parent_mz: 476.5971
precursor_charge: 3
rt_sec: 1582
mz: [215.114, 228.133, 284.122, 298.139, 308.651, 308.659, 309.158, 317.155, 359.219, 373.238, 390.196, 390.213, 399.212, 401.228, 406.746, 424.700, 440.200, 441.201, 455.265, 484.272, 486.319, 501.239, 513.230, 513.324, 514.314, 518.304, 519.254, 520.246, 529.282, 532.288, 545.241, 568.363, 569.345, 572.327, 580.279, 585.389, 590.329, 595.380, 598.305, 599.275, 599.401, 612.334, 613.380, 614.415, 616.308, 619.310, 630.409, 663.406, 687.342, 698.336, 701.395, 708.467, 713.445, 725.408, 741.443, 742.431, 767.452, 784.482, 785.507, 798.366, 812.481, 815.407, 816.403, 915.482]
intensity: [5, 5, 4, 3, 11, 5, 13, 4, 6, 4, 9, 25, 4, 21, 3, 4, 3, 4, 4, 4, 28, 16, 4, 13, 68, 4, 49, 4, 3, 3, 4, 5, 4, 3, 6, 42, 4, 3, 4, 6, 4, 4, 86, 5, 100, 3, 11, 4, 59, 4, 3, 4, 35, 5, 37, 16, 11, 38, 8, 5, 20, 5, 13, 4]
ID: RPFIVQAPEGSAR, probability 99%
Monoisotopic mass: 1426.7681 Da | Mass error: +1.0 ppm | Matched intensity: 75% | Bonds covered: 7 of 12 | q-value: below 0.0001 | Order not fixed by the main ion series: R1-F3, G10-R13
Fragment annotation:
ion	m/z
internal VQ	228.133
internal PEG	284.122
internal APE	298.139
y6++	308.659
a3	373.238
y4	390.213
b3	401.228
b7++	406.746
b8++	455.265
a4	486.319
y5-H2O	501.239
b4	514.314
y5	519.254
a5	585.389
b5-H2O	595.380
y6-H2O	598.305
y6-NH3	599.275
b5	613.380
y6	616.308
y7	687.342
a6	713.445
b6	741.443
a7	784.482
y8-NH3	798.366
b7	812.481
y8	815.407

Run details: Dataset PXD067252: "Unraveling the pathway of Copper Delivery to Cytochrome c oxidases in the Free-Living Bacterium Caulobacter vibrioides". The sample analysed here came from Caulobacter vibrioides NA1000. Experimental condition: strain: NA1000; material: whole cells. The peptides result from digestion with trypsin. Data were collected on timsTOF Pro.